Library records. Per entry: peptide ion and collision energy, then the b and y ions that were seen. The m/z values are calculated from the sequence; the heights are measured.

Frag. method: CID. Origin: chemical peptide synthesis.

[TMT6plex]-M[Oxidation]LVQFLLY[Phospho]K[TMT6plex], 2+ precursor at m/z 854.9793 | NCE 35
376.276, 640 [y1];
377.206, 420 [b1];
490.290, 360 [b2];
589.358, 610 [b3];
610.338, 30 [y7^2+];
619.305, 750 [y2];
666.880, 50 [y8^2+];
717.417, 510 [b4];
732.389, 820 [y3];
845.474, 1000 [y4];
864.485, 260 [b5];
977.569, 500 [b6];
992.542, 810 [y5];
1090.653, 520 [b7];
1120.600, 90 [y6];
1219.669, 540 [y7];
1332.753, 450 [y8];
1333.683, 530 [b8]

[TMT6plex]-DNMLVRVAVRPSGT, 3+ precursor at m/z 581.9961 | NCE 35
344.193, 24 [y7^2+];
345.197, 262 [b1];
361.172, 95 [y4];
459.240, 167 [b2];
471.778, 48 [y9^2+];
479.771, 310 [b6^2+];
517.273, 143 [y5];
521.312, 95 [y10^2+];
529.305, 119 [b7^2+];
564.823, 190 [b8^2+];
590.281, 333 [b3];
614.358, 214 [b9^2+];
616.341, 167 [y6];
643.374, 71 [y12^2+];
687.378, 357 [y7];
692.408, 214 [b10^2+];
700.396, 1000 [y13^2+];
703.365, 476 [b4];
740.935, 48 [b11^2+];
784.451, 48 [b12^2+];
786.447, 548 [y8];
802.433, 143 [b5];
942.548, 71 [y9]

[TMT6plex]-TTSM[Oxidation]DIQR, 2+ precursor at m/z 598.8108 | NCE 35
175.119, 40 [y1];
303.178, 30 [y2];
331.218, 60 [b1];
416.262, 1000 [y3];
432.266, 40 [b2];
519.298, 40 [b3];
531.289, 60 [y4];
666.333, 20 [b4];
765.356, 30 [y6];
781.360, 590 [b5];
866.404, 60 [y7];
894.444, 100 [b6];
1022.503, 80 [b7]

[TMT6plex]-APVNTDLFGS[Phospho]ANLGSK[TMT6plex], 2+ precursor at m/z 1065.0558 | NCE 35
301.207, 80 [b1];
376.276, 340 [y1];
463.308, 80 [y2];
497.328, 100 [b3];
520.329, 230 [y3];
521.760, 50 [y8^2+];
595.294, 20 [y9^2+];
611.371, 130 [b4];
633.413, 150 [y4];
651.836, 10 [y10^2+];
709.350, 30 [y11^2+];
712.419, 110 [b5];
747.456, 210 [y5];
759.874, 70 [y12^2+];
816.895, 120 [y13^2+];
818.493, 530 [y6];
827.446, 1000 [b6];
866.429, 540 [y14^2+];
914.956, 160 [y15^2+];
940.530, 340 [b7];
985.492, 280 [y7];
1042.513, 340 [y8];
1087.599, 310 [b8];
1144.620, 150 [b9];
1189.582, 100 [y9];
1302.666, 370 [y10];
1311.618, 60 [b10];
1382.656, 30 [b11];
1417.693, 120 [y11];
1496.698, 60 [b12];
1518.740, 90 [y12];
1609.782, 50 [b13];
1632.783, 50 [y13];
1666.804, 40 [b14];
1731.852, 220 [y14];
1753.836, 50 [b15];
1828.904, 130 [y15]

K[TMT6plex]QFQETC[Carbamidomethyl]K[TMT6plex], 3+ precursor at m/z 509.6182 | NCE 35
188.642, 25 [y1^2+];
243.666, 49 [b2^2+];
268.657, 173 [y2^2+];
317.200, 161 [b3^2+];
319.181, 321 [y3^2+];
376.276, 679 [y1];
381.229, 383 [b4^2+];
383.702, 99 [y4^2+];
445.750, 827 [b5^2+];
447.731, 210 [y5^2+];
486.324, 1000 [b2];
496.274, 988 [b6^2+];
521.265, 185 [y6^2+];
536.306, 914 [y2];
576.289, 383 [b7^2+];
585.295, 49 [y7^2+];
633.392, 370 [b3];
637.354, 667 [y3];
761.451, 235 [b4];
766.397, 358 [y4];
890.493, 148 [b5];
894.455, 37 [y5];
991.541, 25 [b6]

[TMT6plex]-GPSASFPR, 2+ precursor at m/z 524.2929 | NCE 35
175.119, 110 [y1];
272.172, 150 [y2];
287.192, 220 [b1];
381.201, 20 [y7^2+];
384.244, 20 [b2];
419.240, 60 [y3];
471.276, 70 [b3];
506.272, 160 [y4];
542.314, 150 [b4];
577.309, 50 [y5];
629.346, 450 [b5];
664.341, 30 [y6];
761.394, 390 [y7];
776.414, 1000 [b6];
873.467, 110 [b7]

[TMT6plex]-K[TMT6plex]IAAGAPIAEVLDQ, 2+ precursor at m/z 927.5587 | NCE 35
534.352, 20 [b7^2+];
587.428, 30 [b1];
590.895, 90 [b8^2+];
626.413, 90 [b9^2+];
690.934, 560 [b10^2+];
700.512, 20 [b2];
740.469, 540 [b11^2+];
771.549, 40 [b3];
797.011, 250 [b12^2+];
842.586, 50 [b4];
854.524, 1000 [b13^2+];
884.472, 40 [y8];
899.608, 30 [b5];
970.645, 180 [b6];
1180.782, 40 [b8];
1251.819, 30 [b9];
1380.861, 30 [b10];
1479.930, 10 [b11]

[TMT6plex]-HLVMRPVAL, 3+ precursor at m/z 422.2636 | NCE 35
132.102, 40 [y1];
203.139, 30 [y2];
240.660, 40 [b2^2+];
290.194, 80 [b3^2+];
355.715, 10 [b4^2+];
367.229, 120 [b1];
393.239, 10 [y7^2+];
399.260, 10 [y4];
433.765, 30 [b5^2+];
449.781, 10 [y8^2+];
480.313, 130 [b2];
531.826, 260 [b7^2+];
555.361, 30 [y5];
567.344, 1000 [b8^2+];
579.382, 10 [b3];
686.402, 220 [y6];
785.470, 40 [y7]